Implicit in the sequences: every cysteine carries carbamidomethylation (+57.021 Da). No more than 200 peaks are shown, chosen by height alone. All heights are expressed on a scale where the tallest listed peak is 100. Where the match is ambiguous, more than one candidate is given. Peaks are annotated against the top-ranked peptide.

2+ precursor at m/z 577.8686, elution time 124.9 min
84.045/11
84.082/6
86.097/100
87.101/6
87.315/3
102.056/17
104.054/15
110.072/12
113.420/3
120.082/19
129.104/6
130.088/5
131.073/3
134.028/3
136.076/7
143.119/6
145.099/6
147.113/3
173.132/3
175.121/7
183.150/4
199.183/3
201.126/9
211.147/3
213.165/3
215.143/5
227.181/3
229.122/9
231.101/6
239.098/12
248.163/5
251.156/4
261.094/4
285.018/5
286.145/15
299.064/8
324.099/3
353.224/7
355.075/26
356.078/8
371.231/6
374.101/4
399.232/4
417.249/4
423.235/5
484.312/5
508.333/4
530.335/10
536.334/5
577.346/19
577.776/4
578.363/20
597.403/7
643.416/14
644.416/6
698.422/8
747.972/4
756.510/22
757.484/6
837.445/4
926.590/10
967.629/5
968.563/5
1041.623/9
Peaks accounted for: y1 (175.121); y3 (417.249); y4 (530.335); y5 (643.416); y6 (756.510); y8 (926.590); y9 (1041.623); b2 (229.122); b3 (286.145); y3-H2O (399.232); a2 (201.126); imm E-H2O (84.045); imm L/I (86.097); imm E (102.056); imm L/I M+1 (87.101); y5 M+1 (644.416)
Putative IDs: {"IDGILLLIER": "99%"}
Modified residues: none | Monoisotopic mass: 1153.7071 Da | Matched intensity: 44% | Cleavages seen: 8 of 9 | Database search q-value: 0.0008 | Neutral mass: 1153.723 Da | Residues the ladder does not order: I8-E9

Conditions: Sample organism: Homo sapiens. Experimental condition: strain: HK-2; material: cells. For digestion, trypsin was used. Run on Q Exactive, fragmented with HCD.